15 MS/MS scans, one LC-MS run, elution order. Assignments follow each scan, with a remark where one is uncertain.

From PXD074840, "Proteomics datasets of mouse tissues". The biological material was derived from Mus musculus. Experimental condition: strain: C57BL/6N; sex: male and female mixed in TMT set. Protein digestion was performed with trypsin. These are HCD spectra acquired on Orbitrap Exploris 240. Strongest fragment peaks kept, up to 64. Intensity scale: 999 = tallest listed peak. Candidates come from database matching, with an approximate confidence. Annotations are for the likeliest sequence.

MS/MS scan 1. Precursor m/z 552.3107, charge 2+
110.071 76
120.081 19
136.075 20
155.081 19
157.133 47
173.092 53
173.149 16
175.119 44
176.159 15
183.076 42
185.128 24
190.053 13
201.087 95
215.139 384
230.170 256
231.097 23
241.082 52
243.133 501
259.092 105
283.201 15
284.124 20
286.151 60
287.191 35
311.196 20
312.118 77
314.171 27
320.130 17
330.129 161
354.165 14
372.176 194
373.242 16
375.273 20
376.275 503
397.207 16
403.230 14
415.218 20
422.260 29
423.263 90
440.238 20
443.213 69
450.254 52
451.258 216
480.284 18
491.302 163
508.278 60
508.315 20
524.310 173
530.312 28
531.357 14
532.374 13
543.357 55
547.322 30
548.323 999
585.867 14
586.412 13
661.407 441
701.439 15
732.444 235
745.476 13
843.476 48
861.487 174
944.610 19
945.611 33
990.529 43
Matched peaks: 376.28 (y1 +K[TMT6plex]); 491.30 (y2 +D); 548.32 (y3 +G); 661.41 (y4 +L); 732.44 (y5 +A); 861.49 (y6 +E); 990.53 (y7 +E); 243.13 (b2 +IE); 372.18 (b3 +E); 443.21 (b4 +A); 530.31 (y3-H2O); 843.48 (y6-H2O); 354.17 (b3-H2O); 215.14 (a2); 415.22 (a4); 157.13 (internal-AL-CO); 173.09 (internal-EA-CO); 183.08 (internal-EA-H2O); 185.13 (internal-AL); 201.09 (internal-EA); 231.10 (internal-EE-CO); 241.08 (internal-EE-H2O); 259.09 (internal-EE); 312.12 (internal-EEA-H2O); 314.17 (internal-EAL); 330.13 (internal-EEA); 230.17 (intact tag)
First choice: IEEALGDK[TMT6plex], probability 0.99
Source protein: Beta-enolase (Eno3, P21550)

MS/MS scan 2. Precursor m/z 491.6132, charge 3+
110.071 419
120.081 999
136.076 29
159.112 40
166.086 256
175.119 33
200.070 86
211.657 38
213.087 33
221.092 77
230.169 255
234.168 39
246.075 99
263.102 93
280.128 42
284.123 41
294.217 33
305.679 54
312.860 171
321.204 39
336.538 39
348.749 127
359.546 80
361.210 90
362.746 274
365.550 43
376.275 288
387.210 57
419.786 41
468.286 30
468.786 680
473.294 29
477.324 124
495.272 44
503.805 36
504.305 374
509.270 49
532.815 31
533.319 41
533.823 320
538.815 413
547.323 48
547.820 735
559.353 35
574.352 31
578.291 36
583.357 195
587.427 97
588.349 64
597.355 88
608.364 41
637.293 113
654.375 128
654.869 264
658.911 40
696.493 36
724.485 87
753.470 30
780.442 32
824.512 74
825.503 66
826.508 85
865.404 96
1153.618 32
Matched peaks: 166.09 (y1 +F); 280.13 (y2 +N); 587.43 (b1 +[TMT6plex]-K[TMT6plex]); 294.22 (b1 2+); 724.49 (b2 +H); 362.75 (b2 2+); 468.79 (b4 2+ +PD); 504.31 (b5 2+ +A); 547.82 (b6 2+ +S); 597.36 (b7 2+ +V); 654.38 (b8 2+ +N); 263.10 (y2-NH3); 538.82 (b6-H2O 2+); 588.35 (b7-H2O 2+); 696.49 (a2); 213.09 (internal-PD); 284.12 (internal-PDA); 110.07 (imm(H)); 120.08 (imm(F)); 230.17 (intact tag)
First choice: [TMT6plex]-K[TMT6plex]HPDASVNF, probability 0.99

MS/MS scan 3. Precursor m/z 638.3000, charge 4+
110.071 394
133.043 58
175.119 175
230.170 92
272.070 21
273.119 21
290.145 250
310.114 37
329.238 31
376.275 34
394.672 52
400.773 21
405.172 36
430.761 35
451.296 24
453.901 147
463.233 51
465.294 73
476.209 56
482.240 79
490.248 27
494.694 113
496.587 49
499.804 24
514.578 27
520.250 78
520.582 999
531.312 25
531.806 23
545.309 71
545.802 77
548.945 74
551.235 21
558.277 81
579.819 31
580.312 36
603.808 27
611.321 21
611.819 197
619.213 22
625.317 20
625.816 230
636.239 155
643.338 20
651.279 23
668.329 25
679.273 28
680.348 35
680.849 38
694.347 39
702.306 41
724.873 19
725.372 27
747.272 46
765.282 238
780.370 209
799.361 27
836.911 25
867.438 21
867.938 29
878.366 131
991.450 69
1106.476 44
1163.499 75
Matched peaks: 175.12 (y1 +R); 290.15 (y2 +D); 405.17 (y3 +D); 476.21 (y4 +A); 636.24 (y5 +C[Carbamidomethyl]); 765.28 (y6 +E); 878.37 (y7 +L); 991.45 (y8 +L); 1106.48 (y9 +D); 1163.50 (y10 +G); 329.24 (b1 +[TMT6plex]-V); 545.80 (b5 2+); 625.82 (b6 2+ +C[Carbamidomethyl]); 694.35 (b7 2+ +H); 463.23 (b7 3+); 482.24 (b8 3+ +G); 780.37 (b9 2+ +D); 520.58 (b9 3+); 836.91 (b10 2+ +L); 558.28 (b10 3+); 273.12 (y2-NH3); 619.21 (y5-NH3); 747.27 (y6-H2O); 310.11 (internal-HGD); 110.07 (imm(H)); 133.04 (imm(C(cam))); 230.17 (intact tag)
First choice: [TMT6plex]-VN[Deamidated]K[TMT6plex]EC[Carbamidomethyl]C[Carbamidomethyl]HGDLLEC[Carbamidomethyl]ADDR, probability 0.25

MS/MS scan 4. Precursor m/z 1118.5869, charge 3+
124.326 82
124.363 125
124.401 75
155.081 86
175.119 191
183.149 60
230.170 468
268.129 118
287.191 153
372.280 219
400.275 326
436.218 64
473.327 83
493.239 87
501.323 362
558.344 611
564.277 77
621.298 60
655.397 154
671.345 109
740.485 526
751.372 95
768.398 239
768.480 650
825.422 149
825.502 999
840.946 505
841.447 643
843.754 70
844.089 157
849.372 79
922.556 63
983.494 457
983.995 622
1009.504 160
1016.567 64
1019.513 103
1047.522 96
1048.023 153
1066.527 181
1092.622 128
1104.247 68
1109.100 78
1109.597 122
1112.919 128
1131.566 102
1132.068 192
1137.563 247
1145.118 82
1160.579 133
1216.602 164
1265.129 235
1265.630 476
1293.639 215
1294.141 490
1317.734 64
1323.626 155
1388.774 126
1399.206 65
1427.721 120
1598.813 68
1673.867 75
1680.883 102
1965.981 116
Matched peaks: 175.12 (y1 +R); 671.35 (y7); 768.40 (y8 +P); 825.42 (y9 +G); 1009.50 (y11 +PS); 1066.53 (y12 +G); 1137.56 (y13 +A); 1323.63 (y15 +GE); 1680.88 (y16 +K[TMT6plex]); 840.95 (y16 2+); 1965.98 (y19 +P[Oxidation]GD); 983.49 (y19 2+); 1047.52 (y21 2+ +GA); 1131.57 (y23 2+ +PA); 1216.60 (y25 2+ +P[Oxidation]G); 1265.13 (y26 2+ +P); 1293.64 (y27 2+ +G); 287.19 (b1 +[TMT6plex]-G); 400.28 (b2 +L); 501.32 (b3 +T); 558.34 (b4 +G); 655.40 (b5 +P); 768.48 (b6 +I); 825.50 (b7 +G); 922.56 (b8 +P); 1092.62 (b10 +P[Oxidation]G); 1317.73 (b13 +PAG); 1388.77 (b14 +A); 1673.87 (b17 +P[Oxidation]GD); 1109.10 (b20 2+ +K[TMT6plex]GE); 751.37 (y8-NH3); 372.28 (a2); 473.33 (a3); 740.49 (a6); 1112.92 (p-NH3 3+); 155.08 (internal-GP); 268.13 (internal-GPP[Oxidation]); 436.22 (internal-PP[Oxidation]GPA); 493.24 (internal-PP[Oxidation]GPAG); 230.17 (intact tag); 841.45 (y16 2+ M+1); 984.00 (y19 2+ M+1); 1048.02 (y21 2+ M+1); 1109.60 (b20 2+ M+1); 1132.07 (y23 2+ M+1); 1265.63 (y26 2+ M+1); 1294.14 (y27 2+ M+1)
First choice: [TMT6plex]-GLTGPIGPP[Oxidation]GPAGAP[Oxidation]GDK[TMT6plex]GEAGPSGPP[Oxidation]GPTGAR, probability 0.70

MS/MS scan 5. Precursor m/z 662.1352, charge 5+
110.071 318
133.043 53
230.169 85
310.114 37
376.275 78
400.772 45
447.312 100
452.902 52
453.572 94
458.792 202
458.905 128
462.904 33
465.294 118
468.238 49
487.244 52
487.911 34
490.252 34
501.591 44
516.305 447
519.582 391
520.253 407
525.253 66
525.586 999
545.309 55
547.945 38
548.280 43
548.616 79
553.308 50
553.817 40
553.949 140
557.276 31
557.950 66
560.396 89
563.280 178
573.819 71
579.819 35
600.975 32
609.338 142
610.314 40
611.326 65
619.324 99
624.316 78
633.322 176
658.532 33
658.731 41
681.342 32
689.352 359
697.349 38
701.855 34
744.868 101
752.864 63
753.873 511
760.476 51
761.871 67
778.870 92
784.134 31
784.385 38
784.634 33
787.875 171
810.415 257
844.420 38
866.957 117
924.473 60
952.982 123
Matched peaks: 376.28 (y1 +K[TMT6plex]); 447.31 (y2 +A); 560.40 (y3 +L); 760.48 (y5 +AE); 458.79 (y6 2+ +R); 516.31 (y7 2+ +D); 573.82 (y8 2+ +D); 609.34 (y9 2+ +A); 689.35 (y10 2+ +C[Carbamidomethyl]); 753.87 (y11 2+ +E); 810.42 (y12 2+ +L); 866.96 (y13 2+ +L); 924.47 (y14 2+ +D); 952.98 (y15 2+ +G); 400.77 (b3 2+ +[TMT6plex]-VNK[TMT6plex]); 465.29 (b4 2+ +E); 545.31 (b5 2+ +C[Carbamidomethyl]); 701.86 (b7 2+ +C[Carbamidomethyl]H[Oxidation]); 468.24 (b7 3+); 487.24 (b8 3+ +G); 787.88 (b9 2+ +D); 525.59 (b9 3+); 844.42 (b10 2+ +L); 563.28 (b10 3+); 600.98 (b11 3+ +L); 744.87 (y11-H2O 2+); 778.87 (b9-H2O 2+); 658.53 (p-H2O 5+); 658.73 (p-NH3 5+); 110.07 (imm(H)); 133.04 (imm(C(cam))); 230.17 (intact tag)
First choice: [TMT6plex]-VNK[TMT6plex]EC[Carbamidomethyl]C[Carbamidomethyl]H[Oxidation]GDLLEC[Carbamidomethyl]ADDRAELAK[TMT6plex], probability 0.75

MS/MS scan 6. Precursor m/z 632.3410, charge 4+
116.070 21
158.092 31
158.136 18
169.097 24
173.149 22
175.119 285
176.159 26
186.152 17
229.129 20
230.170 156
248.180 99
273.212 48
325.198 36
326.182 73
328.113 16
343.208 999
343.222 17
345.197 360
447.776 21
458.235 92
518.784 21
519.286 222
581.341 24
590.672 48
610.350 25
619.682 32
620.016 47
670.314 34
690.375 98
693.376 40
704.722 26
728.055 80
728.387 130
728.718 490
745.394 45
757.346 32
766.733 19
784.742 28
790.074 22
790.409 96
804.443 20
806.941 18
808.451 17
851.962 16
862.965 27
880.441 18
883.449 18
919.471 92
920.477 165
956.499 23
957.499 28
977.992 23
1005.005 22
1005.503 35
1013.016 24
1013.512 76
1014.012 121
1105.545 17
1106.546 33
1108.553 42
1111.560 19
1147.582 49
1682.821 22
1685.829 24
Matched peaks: 175.12 (y1 +R); 343.21 (y3 +PA); 458.24 (y4 +D); 670.31 (y6 +PD); 757.35 (y7 +S); 745.39 (y11 2+); 728.06 (y15 3+); 345.20 (b1 +[TMT6plex]-N[Deamidated]); 519.29 (b5 2+); 590.67 (b9 3+); 619.68 (b10 3+ +S); 690.38 (b12 3+ +PD); 728.72 (b13 3+ +D); 784.74 (b15 3+ +PA); 158.09 (y1-NH3); 229.13 (y2-NH3); 325.20 (y3-H2O); 326.18 (y3-NH3); 169.10 (internal-PA); 328.11 (internal-PDD); 693.38 (internal-GK[TMT6plex]YD); 230.17 (intact tag); 620.02 (b10 3+ M+1); 728.39 (y15 3+ M+1)
First choice: [TMT6plex]-N[Deamidated]GK[TMT6plex]YDLDFK[TMT6plex]SPDDPAR, probability 0.90
Source protein: Beta-enolase (Eno3, P21550)

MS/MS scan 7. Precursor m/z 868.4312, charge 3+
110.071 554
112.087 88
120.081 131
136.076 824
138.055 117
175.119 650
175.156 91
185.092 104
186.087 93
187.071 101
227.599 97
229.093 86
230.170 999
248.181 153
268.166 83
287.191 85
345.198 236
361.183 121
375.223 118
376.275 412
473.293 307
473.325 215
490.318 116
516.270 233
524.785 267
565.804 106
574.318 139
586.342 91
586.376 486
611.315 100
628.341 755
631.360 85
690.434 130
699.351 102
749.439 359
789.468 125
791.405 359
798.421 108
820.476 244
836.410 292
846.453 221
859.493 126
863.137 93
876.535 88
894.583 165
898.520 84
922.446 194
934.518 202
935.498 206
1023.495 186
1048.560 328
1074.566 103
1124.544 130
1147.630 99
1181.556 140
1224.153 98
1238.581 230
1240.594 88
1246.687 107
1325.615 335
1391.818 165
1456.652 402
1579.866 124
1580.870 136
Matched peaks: 175.12 (y1 +R); 361.18 (y3 +AD); 628.34 (y6 +PGI); 791.41 (y7 +Y); 922.45 (y8 +M); 1023.50 (y9 +T); 1124.54 (y10 +T); 1181.56 (y11 +G); 1238.58 (y12 +G); 1325.62 (y13 +S); 1456.65 (y14 +M); 473.29 (b2 +K[TMT6plex]D); 586.38 (b3 +L); 749.44 (b4 +Y); 375.22 (b4 2+); 820.48 (b5 +A); 934.52 (b6 +N); 1048.56 (b7 +N); 524.79 (b7 2+); 1147.63 (b8 +V); 574.32 (b8 2+); 611.32 (y6-NH3); 516.27 (b7-NH3 2+); 565.80 (b8-NH3 2+); 186.09 (internal-AN); 187.07 (internal-AD); 229.09 (internal-NN); 268.17 (internal-PGI); 112.09 (imm(R-NH3)); 136.08 (imm(Y)); 230.17 (intact tag)
First choice: K[TMT6plex]DLYANNVMSGGTTMYPGIADR, probability 0.95
Source protein: Actin, alpha skeletal muscle (Acta1, P68134)

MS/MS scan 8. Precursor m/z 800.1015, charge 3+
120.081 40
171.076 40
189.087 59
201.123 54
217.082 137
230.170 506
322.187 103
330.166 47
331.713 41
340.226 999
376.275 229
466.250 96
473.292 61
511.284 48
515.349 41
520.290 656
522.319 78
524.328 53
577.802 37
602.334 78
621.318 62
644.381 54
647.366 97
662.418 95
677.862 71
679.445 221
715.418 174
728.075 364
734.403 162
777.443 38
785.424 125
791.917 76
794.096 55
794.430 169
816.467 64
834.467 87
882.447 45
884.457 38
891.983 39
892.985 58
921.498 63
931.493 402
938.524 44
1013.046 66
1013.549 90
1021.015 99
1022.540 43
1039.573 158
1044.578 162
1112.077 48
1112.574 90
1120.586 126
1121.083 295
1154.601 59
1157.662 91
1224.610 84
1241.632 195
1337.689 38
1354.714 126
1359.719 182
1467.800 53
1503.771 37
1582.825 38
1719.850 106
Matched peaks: 376.28 (y1 +K[TMT6plex]); 679.45 (y3 +FR); 340.23 (y3 2+); 938.52 (y6 +SGD); 1039.57 (y7 +T); 520.29 (y7 2+); 1154.60 (y8 +D); 577.80 (y8 2+); 1241.63 (y9 +S); 621.32 (y9 2+); 1354.71 (y10 +I); 677.86 (y10 2+); 1467.80 (y11 +I); 734.40 (y11 2+); 1582.83 (y12 +D); 791.92 (y12 2+); 728.08 (y15 3+ +LEK[TMT6plex]); 217.08 (b2 +TD); 330.17 (b3 +L); 816.47 (b5 +EK[TMT6plex]); 931.49 (b6 +D); 466.25 (b6 2+); 1044.58 (b7 +I); 1157.66 (b8 +I); 1359.72 (b10 +SD); 1719.85 (b14); 515.35 (y2-NH3); 662.42 (y3-NH3); 331.71 (y3-NH3 2+); 777.44 (y4-NH3); 834.47 (y5-NH3); 921.50 (y6-NH3); 1022.54 (y7-NH3); 511.28 (y7-H2O 2+); 1224.61 (y9-NH3); 1337.69 (y10-NH3); 189.09 (a2); 794.10 (p-H2O 3+); 794.43 (p-NH3 3+); 201.12 (internal-IS); 473.29 (internal-K[TMT6plex]D); 602.33 (internal-EK[TMT6plex]D); 715.42 (internal-DLEK[TMT6plex]); 120.08 (imm(F)); 230.17 (intact tag)
First choice: TDLEK[TMT6plex]DIISDTSGDFRK[TMT6plex], probability 0.99
Source protein: Annexin A2 (Anxa2, P07356)

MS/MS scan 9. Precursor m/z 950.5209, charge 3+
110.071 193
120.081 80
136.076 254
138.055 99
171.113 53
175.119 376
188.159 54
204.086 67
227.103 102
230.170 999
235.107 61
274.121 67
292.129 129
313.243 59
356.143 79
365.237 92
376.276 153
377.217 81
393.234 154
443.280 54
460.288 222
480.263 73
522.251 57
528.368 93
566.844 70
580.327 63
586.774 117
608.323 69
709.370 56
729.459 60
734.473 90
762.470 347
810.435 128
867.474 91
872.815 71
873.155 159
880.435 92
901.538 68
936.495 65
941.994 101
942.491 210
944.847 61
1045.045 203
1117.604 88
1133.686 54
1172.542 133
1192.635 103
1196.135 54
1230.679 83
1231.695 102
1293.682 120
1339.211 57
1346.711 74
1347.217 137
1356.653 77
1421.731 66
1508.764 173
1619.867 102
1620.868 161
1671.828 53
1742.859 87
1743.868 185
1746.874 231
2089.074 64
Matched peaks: 175.12 (y1 +R); 460.29 (y4 +TIA); 566.84 (y8 2+); 1619.87 (y12); 810.44 (y12 2+); 235.11 (b2 +YA); 292.13 (b3 +G); 762.47 (b5 +LK[TMT6plex]); 1117.60 (b8 +PEE); 1230.68 (b9 +L); 274.12 (b3-H2O); 1293.68 (b19-H2O 2+); 734.47 (a5); 944.85 (p-NH3 3+); 356.14 (internal-PEE); 528.37 (internal-GLK[TMT6plex]); 136.08 (imm(Y)); 230.17 (intact tag); 1620.87 (y12 M+1)
First choice: YAGLK[TMT6plex]PEELPTC[Carbamidomethyl]ESLK[TMT6plex]DTIAR, probability 0.90
Source protein: Phosphoglycerate mutase 2 (Pgam2, O70250)

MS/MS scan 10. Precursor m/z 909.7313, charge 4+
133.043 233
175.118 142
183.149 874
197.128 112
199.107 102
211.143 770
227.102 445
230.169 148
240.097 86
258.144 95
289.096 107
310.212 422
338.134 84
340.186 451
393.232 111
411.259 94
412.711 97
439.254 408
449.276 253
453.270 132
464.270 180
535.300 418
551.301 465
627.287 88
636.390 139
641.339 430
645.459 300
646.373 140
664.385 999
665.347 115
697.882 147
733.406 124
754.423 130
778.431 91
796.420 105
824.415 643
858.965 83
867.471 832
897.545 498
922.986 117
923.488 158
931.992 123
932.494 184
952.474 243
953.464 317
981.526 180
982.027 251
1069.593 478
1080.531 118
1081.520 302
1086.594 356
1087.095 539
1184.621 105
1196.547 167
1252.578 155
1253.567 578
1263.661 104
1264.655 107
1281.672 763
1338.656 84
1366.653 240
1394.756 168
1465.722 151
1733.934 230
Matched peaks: 175.12 (y1 +R); 645.46 (y3 +LK[TMT6plex]); 897.55 (y5 +HD); 449.28 (y5 2+); 1069.59 (y7 +GD); 535.30 (y7 2+); 1184.62 (y8 +D); 1281.67 (y9 +P); 641.34 (y9 2+); 1394.76 (y10 +L); 697.88 (y10 2+); 754.42 (y11 2+ +I); 1733.93 (y13 +PE); 867.47 (y13 2+); 931.99 (y14 2+ +E); 981.53 (y15 2+ +V); 1086.59 (y17 2+ +PI); 393.23 (b1 +[TMT6plex]-Y); 464.27 (b2 +A); 551.30 (b3 +S); 664.39 (b4 +I); 824.42 (b5 +C[Carbamidomethyl]); 952.47 (b6 +Q); 1080.53 (b7 +Q); 1252.58 (b9 +N[Deamidated]G); 1263.66 (y9-H2O); 1264.66 (y9-NH3); 858.97 (y13-NH3 2+); 922.99 (y14-H2O 2+); 646.37 (b4-H2O); 636.39 (a4); 796.42 (a5); 183.15 (internal-PI-CO); 197.13 (internal-VP); 199.11 (internal-EP-CO); 211.14 (internal-PI); 227.10 (internal-EP); 289.10 (internal-C[Carbamidomethyl]Q); 310.21 (internal-IVP); 340.19 (internal-PEI); 439.25 (internal-PIVE); 453.27 (internal-PEIL); 665.35 (internal-PIVEPE); 133.04 (imm(C(cam))); 230.17 (intact tag); 923.49 (y14-H2O 2+ M+1); 932.49 (y14 2+ M+1); 982.03 (y15 2+ M+1); 1087.10 (y17 2+ M+1)
First choice: [TMT6plex]-YASIC[Carbamidomethyl]QQN[Deamidated]GIVPIVEPEILPDGDHDLK[TMT6plex]R, probability 0.80; or [TMT6plex]-YASIC[Carbamidomethyl]QQ[Deamidated]NGIVPIVEPEILPDGDHDLK[TMT6plex]R, probability 0.15; or [TMT6plex]-YASIC[Carbamidomethyl]Q[Deamidated]QNGIVPIVEPEILPDGDHDLK[TMT6plex]R, probability 0.05
Positional isomers that this scan does not fully resolve.

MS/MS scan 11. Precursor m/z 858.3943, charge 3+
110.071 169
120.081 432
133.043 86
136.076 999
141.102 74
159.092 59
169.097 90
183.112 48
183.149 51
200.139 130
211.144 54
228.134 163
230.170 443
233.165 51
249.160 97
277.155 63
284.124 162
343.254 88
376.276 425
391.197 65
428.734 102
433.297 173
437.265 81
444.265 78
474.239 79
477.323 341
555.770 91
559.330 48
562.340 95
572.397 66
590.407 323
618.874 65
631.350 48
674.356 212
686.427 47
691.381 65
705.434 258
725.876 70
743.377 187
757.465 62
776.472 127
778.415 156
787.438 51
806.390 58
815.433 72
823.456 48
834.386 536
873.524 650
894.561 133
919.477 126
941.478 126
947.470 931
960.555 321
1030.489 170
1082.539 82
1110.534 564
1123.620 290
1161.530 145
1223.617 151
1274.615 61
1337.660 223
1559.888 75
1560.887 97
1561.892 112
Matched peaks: 376.28 (y1 +K[TMT6plex]); 433.30 (y2 +G); 562.34 (y3 +E); 691.38 (y4 +E); 778.42 (y5 +S); 941.48 (y6 +Y); 674.36 (y4-NH3); 133.04 (a1); 391.20 (internal-NLY); 120.08 (imm(F)); 136.08 (imm(Y)); 230.17 (intact tag)
First choice: C[Carbamidomethyl]NENYTTDFIFNLYSEEGK[TMT6plex], probability 0.90
Source protein: ATP-dependent 6-phosphofructokinase, muscle type (Pfkm, P47857)

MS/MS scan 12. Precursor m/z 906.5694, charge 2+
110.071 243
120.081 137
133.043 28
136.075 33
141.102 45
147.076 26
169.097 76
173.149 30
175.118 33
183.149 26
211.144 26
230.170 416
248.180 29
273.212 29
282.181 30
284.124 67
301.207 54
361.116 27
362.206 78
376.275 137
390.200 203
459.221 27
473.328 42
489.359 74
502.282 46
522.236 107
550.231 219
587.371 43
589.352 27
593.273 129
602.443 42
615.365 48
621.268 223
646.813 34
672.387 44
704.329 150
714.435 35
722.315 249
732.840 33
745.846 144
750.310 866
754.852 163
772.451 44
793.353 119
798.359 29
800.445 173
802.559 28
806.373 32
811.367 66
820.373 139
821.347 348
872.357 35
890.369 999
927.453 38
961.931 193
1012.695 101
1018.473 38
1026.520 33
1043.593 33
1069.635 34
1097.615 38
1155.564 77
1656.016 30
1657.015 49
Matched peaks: 376.28 (y1 +K[TMT6plex]); 489.36 (y2 +L); 602.44 (y3 +L); 802.56 (y5 +SL); 1012.70 (y7 +PL); 301.21 (b1 +[TMT6plex]-A); 502.28 (b4 +SGG); 615.37 (b5 +I); 672.39 (b6 +G); 800.45 (b7 +Q); 1097.62 (b10 +PLS); 273.21 (a1); 587.37 (a5); 772.45 (a7); 230.17 (intact tag)
First choice: [TMT6plex]-ASGGIGQPLSLLLK[TMT6plex], probability 0.90
Source protein: Malate dehydrogenase, mitochondrial (Mdh2, P08249)

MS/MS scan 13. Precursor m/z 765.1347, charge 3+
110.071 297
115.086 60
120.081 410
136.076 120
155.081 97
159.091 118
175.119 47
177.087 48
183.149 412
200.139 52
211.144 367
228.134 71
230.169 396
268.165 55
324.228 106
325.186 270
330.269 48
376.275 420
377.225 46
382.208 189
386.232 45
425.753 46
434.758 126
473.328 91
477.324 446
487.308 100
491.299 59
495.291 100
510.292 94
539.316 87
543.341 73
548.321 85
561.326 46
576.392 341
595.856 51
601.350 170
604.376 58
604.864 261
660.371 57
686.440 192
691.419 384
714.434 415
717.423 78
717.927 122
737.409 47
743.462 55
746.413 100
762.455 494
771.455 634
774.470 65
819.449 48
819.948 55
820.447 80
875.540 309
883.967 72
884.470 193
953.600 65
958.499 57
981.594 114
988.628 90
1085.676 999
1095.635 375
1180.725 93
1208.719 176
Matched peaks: 376.28 (y1 +K[TMT6plex]); 477.32 (y2 +T); 576.39 (y3 +V); 691.42 (y4 +D); 762.46 (y5 +A); 875.54 (y6 +L); 988.63 (y7 +L); 1085.68 (y8 +P); 543.34 (y8 2+); 487.31 (b2 +K[TMT6plex]E); 601.35 (b4 +GG); 714.43 (b5 +L); 771.46 (b6 +G); 386.23 (b6 2+); 434.76 (b7 2+ +P); 981.59 (b8 +L); 491.30 (b8 2+); 1095.64 (b9 +N); 548.32 (b9 2+); 1208.72 (b10 +I); 604.86 (b10 2+); 377.23 (b6-H2O 2+); 425.75 (b7-H2O 2+); 539.32 (b9-H2O 2+); 595.86 (b10-H2O 2+); 330.27 (a1); 686.44 (a5); 743.46 (a6); 953.60 (a8); 1180.73 (a10); 155.08 (internal-GP); 183.15 (internal-PL-CO); 200.14 (internal-LN-CO); 211.14 (internal-PL); 228.13 (internal-LN); 268.17 (internal-LGP); 324.23 (internal-IPL); 325.19 (internal-PLN); 382.21 (internal-GPLN); 510.29 (internal-PLLAD); 230.17 (intact tag)
First choice: K[TMT6plex]EGGLGPLNIPLLADVTK[TMT6plex], probability 0.98
Source protein: Peroxiredoxin-2 (Prdx2, Q61171)

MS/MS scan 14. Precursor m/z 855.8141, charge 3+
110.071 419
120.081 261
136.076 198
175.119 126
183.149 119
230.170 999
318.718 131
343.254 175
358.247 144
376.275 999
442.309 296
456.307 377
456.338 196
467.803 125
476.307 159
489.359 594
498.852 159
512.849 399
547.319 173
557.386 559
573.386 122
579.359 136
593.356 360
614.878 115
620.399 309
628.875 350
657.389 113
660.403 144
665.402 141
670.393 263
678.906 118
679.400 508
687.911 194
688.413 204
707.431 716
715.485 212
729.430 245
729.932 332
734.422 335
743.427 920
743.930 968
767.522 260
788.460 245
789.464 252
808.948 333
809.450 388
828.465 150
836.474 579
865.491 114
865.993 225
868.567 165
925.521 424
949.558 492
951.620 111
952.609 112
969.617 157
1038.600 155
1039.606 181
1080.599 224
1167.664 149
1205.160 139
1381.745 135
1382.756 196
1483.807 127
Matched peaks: 376.28 (y1 +K[TMT6plex]); 489.36 (y2 +I); 620.40 (y3 +M); 707.43 (y4 +S); 836.47 (y5 +E); 949.56 (y6 +L); 1080.60 (y7 +M); 715.49 (b3 +[TMT6plex]-AGK[TMT6plex]); 358.25 (b3 2+); 456.31 (b5 2+ +PV); 512.85 (b6 2+ +I); 678.91 (b9 2+ +C[Carbamidomethyl]AT); 743.43 (b10 2+ +Q[Deamidated]); 808.95 (b11 2+ +M); 865.49 (b12 2+ +L); 670.39 (b9-NH3 2+); 734.42 (b10-H2O 2+); 230.17 (intact tag); 743.93 (b10 2+ M+1); 809.45 (b11 2+ M+1); 865.99 (b12 2+ M+1)
First choice: [TMT6plex]-AGK[TMT6plex]PVIC[Carbamidomethyl]ATQ[Deamidated]MLESMIK[TMT6plex], probability 0.45

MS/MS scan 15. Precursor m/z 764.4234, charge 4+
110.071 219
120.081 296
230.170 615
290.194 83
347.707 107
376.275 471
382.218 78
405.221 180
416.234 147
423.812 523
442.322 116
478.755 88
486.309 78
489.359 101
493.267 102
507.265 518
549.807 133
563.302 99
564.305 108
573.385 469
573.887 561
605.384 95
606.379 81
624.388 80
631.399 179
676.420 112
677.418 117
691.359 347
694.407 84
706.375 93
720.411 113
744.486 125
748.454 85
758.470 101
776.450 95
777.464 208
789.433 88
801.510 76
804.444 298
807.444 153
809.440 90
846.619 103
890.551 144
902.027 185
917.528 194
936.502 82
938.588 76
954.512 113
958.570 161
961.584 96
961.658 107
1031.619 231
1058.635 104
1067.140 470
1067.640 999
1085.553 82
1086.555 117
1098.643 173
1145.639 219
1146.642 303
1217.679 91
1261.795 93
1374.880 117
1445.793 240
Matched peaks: 376.28 (y1 +K[TMT6plex]); 605.38 (y3 +TQ); 676.42 (y4 +A); 777.46 (y5 +T); 890.55 (y6 +I); 961.58 (y7 +A); 1098.64 (y8 +H); 442.32 (b2 +[TMT6plex]-VI); 290.19 (b3 2+ +H); 694.41 (b4 +D); 347.71 (b4 2+); 809.44 (b5 +N[Deamidated]); 405.22 (b5 2+); 478.76 (b6 2+ +F); 507.27 (b7 2+ +G); 706.38 (b11 2+); 110.07 (imm(H)); 120.08 (imm(F)); 230.17 (intact tag)
First choice: [TMT6plex]-VIHDN[Deamidated]FGIVEGLMTTVHAITATQK[TMT6plex], probability 0.99